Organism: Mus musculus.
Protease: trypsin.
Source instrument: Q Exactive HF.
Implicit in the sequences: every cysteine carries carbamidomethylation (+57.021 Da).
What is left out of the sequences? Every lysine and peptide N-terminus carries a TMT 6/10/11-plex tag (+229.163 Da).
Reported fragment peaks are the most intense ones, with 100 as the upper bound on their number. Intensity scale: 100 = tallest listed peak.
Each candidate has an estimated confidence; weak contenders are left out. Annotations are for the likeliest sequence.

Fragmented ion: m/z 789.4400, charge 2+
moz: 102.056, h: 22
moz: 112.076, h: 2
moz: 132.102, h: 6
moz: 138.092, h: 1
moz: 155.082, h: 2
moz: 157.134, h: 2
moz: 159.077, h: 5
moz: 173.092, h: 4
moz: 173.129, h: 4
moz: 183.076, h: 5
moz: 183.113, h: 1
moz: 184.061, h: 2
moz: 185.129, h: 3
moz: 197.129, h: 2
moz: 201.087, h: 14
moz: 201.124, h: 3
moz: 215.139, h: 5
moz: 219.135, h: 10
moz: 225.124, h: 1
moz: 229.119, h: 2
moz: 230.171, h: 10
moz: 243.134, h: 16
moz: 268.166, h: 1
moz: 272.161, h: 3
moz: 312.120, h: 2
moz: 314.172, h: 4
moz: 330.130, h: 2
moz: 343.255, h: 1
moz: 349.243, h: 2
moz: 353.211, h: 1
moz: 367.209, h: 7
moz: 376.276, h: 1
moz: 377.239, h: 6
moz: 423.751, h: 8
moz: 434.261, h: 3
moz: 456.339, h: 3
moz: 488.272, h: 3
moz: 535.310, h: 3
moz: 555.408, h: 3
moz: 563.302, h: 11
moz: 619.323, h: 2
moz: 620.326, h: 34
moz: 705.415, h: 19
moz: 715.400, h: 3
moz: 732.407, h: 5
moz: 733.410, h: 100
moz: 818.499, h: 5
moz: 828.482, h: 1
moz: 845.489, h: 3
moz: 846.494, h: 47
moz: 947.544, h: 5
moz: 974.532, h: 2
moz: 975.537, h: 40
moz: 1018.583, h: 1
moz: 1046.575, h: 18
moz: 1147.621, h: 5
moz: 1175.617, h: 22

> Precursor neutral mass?
Subtract 1.00728 from the m/z and multiply the result by 2: 1576.865 Da.

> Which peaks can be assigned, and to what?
[(733.41, "b5"), (846.49, "b6"), (975.54, "b7"), (620.33, "b4"), (102.06, "immonium E"), (1175.62, "b9"), (705.42, "a5"), (1046.58, "b8"), (243.13, "int LE"), (201.09, "int EA"), (563.30, "b3"), (230.17, "intact tag"), (219.14, "y2"), (132.10, "y1"), (377.24, "b1"), (183.08, "int EA-H2O"), (818.50, "a6"), (947.54, "a7"), (1147.62, "a9"), (159.08, "int AS"), (215.14, "int LE-CO"), (173.09, "int EA-CO"), (314.17, "int LEA"), (715.40, "b5-H2O"), (201.12, "y2-H2O"), (272.16, "y3-H2O"), (185.13, "int LA"), (535.31, "a3"), (434.26, "b2"), (157.13, "int LA-CO"), (312.12, "int EAE-H2O"), (349.24, "a1"), (330.13, "int EAE"), (1018.58, "a8"), (828.48, "b6-H2O"), (225.12, "int LE-H2O")]

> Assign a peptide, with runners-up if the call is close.
- FGEGLLEAELASL (prob. 99%)

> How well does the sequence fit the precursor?
Error in ppm: +6.5 (calculated m/z 789.4348).

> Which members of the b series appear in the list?
b1, b2, b3, b4, b5, b6, b7, b8 and b9.